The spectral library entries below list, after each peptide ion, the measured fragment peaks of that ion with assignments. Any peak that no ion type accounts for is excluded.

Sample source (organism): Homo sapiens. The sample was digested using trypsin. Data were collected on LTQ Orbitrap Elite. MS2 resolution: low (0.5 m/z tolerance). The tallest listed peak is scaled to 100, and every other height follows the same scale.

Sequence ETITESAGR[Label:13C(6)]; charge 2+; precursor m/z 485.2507
213.02	5	b2-H2O
238.07	4	y2
309.11	4	y3
396.13	19	y4
475.89	100	precursor-H2O++
525.23	8	y5
556.23	4	b5-H2O
626.30	13	y6
627.43	3	y6 13C
739.46	3	y7
Reliability: 0.99